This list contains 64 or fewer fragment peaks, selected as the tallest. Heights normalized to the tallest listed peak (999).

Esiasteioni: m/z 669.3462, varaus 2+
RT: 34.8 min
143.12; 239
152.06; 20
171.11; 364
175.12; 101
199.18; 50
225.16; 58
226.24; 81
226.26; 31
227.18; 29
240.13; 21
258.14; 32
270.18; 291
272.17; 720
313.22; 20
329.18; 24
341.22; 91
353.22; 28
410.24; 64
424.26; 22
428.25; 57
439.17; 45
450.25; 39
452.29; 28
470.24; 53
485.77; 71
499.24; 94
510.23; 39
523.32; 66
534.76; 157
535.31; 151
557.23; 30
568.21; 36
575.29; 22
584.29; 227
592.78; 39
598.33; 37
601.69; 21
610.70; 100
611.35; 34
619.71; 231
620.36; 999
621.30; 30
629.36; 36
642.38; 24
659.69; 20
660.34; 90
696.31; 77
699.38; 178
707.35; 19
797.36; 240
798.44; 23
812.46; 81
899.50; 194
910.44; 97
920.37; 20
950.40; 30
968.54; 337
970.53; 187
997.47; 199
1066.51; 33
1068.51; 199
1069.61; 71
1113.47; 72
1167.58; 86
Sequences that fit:
  AVVASITKES(+79.97)PR (prob. 0.99)
Precursor error: +2.0 ppm; Measured neutral mass: 1336.678 Da; Order taken from the database: A1-V2
Interpreted peaks: 143.12 (a2), 171.11 (b2), 175.12 (y1), 240.13 (internal KE-H2O), 258.14 (internal KE), 270.18 (b3), 272.17 (y2), 313.22 (a4), 341.22 (b4), 410.24 (b5-H2O), 428.25 (b5), 439.17 (y3), 450.25 (y8-H3PO4 2+), 470.24 (y4-H3PO4), 485.77 (y9-H3PO4 2+), 499.24 (y8 2+), 523.32 (b6-H2O), 534.76 (y9 2+), 535.31 (y10-H3PO4 2+), 568.21 (y4), 575.29 (y10-H2O 2+), 584.29 (y10 2+), 598.33 (y5-H3PO4), 620.36 (p-H3PO4 2+), 642.38 (b7), 660.34 (p-H2O 2+), 696.31 (y5), 699.38 (y6-H3PO4), 797.36 (y6), 812.46 (y7-H3PO4), 899.50 (y8-H3PO4), 910.44 (y7), 968.54 (b10-H3PO4), 970.53 (y9-H3PO4), 997.47 (y8), 1066.51 (b10), 1068.51 (y9), 1069.61 (y10-H3PO4), 1167.58 (y10)

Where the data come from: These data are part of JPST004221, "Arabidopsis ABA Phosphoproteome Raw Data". Sample organism: Arabidopsis thaliana. Conditions of this sample: strain: Col-0; genotype: wild type; material: shoot; treatment: abscisic acid (ABA); dose: 50 µM; time: 90 min; extract: phosphopeptide enrichment (HAMMOC). Protein cleavage by trypsin. Spectra were acquired by HCD fragmentation; the instrument was Q Exactive.